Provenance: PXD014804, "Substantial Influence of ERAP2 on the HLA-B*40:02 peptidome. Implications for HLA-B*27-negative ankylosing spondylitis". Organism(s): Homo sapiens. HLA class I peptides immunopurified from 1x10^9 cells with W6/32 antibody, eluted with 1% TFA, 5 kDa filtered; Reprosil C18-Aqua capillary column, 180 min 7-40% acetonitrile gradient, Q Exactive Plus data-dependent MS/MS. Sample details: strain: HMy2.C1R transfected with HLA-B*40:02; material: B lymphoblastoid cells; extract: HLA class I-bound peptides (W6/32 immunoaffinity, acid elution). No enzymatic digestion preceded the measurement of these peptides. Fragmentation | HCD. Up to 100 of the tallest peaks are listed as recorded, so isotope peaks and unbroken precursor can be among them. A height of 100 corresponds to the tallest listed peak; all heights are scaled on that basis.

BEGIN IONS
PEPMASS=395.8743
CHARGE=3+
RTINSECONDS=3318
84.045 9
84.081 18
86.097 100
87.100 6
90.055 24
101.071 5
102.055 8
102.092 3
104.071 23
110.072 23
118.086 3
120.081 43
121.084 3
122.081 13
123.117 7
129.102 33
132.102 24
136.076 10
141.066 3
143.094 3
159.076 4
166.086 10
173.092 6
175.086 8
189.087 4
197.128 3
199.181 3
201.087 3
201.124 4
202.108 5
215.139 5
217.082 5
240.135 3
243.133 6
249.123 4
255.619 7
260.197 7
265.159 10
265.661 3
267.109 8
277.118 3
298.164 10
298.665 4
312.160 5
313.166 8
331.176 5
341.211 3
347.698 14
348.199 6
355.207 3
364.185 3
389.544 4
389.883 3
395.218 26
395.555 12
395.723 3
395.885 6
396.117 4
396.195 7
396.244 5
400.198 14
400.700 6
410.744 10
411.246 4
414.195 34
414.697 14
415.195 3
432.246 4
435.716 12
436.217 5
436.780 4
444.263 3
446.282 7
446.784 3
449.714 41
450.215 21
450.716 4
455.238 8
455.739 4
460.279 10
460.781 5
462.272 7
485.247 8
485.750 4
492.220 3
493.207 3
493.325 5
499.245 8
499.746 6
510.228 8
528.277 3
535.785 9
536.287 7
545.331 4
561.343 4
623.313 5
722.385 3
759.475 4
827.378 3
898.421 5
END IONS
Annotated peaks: y1 = 90.055, b2 = 243.133, b6 = 827.378, b6^2+ = 414.195, b7 = 898.421, b7^2+ = 449.714, b8^2+ = 499.245, a2 = 215.139, int. FHAV = 455.238, immonium E-18 = 84.045, immonium L/I = 86.097, immonium E = 102.055, immonium H = 110.072, immonium F = 120.081, immonium Y = 136.076, immonium L/I isotope = 87.100, immonium F isotope = 121.084, b6^2+ isotope = 414.697, b6^2+ 2nd isotope = 415.195, b7^2+ isotope = 450.215, b7^2+ 2nd isotope = 450.716, b8^2+ isotope = 499.746
Likeliest peptide: LEHYFHAVVA
P(correct): 0.90
PTMs: none
Elemental formula: C57H80N14O14
Calculated monoisotopic mass: 1184.5978 Da
Intensity explained: 42%
Source protein: Phosphoinositide 3-kinase regulatory subunit 6 (PIK3R6, Q5UE93)
Position in protein: 222-231
Order not fixed by the main ion series: L1-E2, H3-H6